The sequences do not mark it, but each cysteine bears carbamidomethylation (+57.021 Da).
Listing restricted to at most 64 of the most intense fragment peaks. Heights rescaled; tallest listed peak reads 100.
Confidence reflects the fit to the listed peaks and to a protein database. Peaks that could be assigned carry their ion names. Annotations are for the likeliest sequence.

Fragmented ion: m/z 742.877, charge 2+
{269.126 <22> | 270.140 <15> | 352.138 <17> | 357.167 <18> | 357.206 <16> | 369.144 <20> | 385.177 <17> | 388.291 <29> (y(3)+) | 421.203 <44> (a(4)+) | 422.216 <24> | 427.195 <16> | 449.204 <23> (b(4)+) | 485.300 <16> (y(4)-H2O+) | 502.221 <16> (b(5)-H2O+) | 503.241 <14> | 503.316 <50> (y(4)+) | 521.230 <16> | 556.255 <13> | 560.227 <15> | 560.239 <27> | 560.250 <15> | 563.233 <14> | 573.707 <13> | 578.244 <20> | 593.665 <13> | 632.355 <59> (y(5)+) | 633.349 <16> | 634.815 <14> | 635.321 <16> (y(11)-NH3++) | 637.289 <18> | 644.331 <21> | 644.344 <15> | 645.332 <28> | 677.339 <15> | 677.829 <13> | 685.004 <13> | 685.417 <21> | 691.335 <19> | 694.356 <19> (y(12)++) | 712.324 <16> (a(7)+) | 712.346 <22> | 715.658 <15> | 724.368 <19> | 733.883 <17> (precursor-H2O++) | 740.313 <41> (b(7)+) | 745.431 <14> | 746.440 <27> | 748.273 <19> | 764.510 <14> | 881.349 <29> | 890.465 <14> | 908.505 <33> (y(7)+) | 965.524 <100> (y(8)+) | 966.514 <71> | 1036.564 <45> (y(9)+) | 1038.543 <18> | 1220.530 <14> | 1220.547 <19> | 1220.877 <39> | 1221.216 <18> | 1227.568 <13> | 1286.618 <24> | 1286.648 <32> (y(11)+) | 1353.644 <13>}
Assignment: PTSYAGYIEDLKK, very strong
Formula: C68H105N15O22 | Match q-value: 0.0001 | Measured neutral mass: 1483.739 Da | Residues whose order the peaks leave open: S3-Y4, L11-K13

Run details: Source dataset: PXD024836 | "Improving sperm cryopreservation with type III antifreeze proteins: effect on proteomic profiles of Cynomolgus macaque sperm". Peptides were produced with trypsin as the protease. Acquired on timsTOF Pro.